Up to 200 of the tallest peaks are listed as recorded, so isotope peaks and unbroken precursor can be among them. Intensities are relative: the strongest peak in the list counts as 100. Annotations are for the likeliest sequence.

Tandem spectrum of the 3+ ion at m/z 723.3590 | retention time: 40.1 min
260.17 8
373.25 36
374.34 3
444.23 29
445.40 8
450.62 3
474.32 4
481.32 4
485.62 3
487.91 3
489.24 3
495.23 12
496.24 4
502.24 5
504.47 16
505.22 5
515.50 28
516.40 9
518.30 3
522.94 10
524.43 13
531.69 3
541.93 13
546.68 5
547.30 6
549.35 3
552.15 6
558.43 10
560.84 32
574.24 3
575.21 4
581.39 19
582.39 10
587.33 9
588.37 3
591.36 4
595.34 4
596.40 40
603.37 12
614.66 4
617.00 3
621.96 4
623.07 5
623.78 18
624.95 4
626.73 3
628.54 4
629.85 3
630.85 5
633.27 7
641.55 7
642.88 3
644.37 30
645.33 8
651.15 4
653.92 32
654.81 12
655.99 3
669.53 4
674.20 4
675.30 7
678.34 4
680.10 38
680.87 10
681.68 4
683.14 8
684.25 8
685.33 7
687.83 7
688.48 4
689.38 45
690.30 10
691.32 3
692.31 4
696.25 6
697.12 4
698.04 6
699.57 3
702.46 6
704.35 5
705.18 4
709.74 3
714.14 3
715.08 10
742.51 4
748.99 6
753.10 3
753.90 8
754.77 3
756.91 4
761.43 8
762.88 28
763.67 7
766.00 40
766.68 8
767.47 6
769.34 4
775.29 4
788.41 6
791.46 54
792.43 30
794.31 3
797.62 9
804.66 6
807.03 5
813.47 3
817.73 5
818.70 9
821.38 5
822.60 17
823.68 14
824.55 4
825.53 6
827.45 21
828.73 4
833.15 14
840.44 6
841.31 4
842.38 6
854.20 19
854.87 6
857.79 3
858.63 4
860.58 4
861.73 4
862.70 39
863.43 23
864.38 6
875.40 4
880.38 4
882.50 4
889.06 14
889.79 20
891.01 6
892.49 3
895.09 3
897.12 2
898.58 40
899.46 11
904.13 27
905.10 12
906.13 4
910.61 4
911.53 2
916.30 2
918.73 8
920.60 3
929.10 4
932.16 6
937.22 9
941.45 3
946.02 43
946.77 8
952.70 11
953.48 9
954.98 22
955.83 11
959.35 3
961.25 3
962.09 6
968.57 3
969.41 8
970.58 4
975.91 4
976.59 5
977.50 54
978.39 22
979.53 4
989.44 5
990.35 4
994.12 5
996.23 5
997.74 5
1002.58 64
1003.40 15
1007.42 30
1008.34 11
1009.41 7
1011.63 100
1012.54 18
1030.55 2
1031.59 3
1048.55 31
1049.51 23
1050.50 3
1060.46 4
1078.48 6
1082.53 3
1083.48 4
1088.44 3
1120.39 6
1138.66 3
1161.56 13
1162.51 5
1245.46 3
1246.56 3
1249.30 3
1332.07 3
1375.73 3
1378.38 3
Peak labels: 260.17 (y2), 373.25 (y3), 374.34 (y3 isotope), 444.23 (y4), 445.40 (y4 isotope), 504.47 (b9^2), 560.84 (b10^2), 575.21 (b5), 581.39 (y11^2), 587.33 (b11-H2O^2), 596.40 (b11^2), 644.37 (y6), 645.33 (y6 isotope), 653.92 (b12^2), 689.38 (b13^2), 762.88 (b14^2), 791.46 (y7), 792.43 (y7 isotope), 797.62 (y15^2), 821.38 (b7), 827.45 (b15^2), 862.70 (b16^2 or y8), 898.58 (b17^2), 946.02 (b18-H2O^2), 954.98 (b18^2), 977.50 (y9), 978.39 (y9 isotope), 1002.58 (b19-H2O^2), 1007.42 (b9), 1008.34 (b9 isotope), 1011.63 (b19^2), 1048.55 (y10), 1049.51 (y10 isotope), 1120.39 (b10), 1161.56 (y11), 1162.51 (y11 isotope)
Rank 1: GMKEEDMSVIADAFEAALIK
Probability: 99%
Theoretical neutral mass: 2167.0541 Da
Error: +0.5 ppm
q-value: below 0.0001
Order not fixed by the main ion series: G1-E5, D6-M7, S8-V9

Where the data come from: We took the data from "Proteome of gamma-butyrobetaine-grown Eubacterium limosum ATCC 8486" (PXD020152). The sample under study is from Eubacterium limosum. Sample details: strain: ATCC 8486; genome: CP019962.1; material: cells; treatment: gamma-butyrobetaine as growth substrate; dose: 50 mM; medium: defined anaerobic low salt medium. The protease used was trypsin. The instrument in this experiment was Orbitrap Fusion. Expect fragment mass errors of up to 0.5 m/z.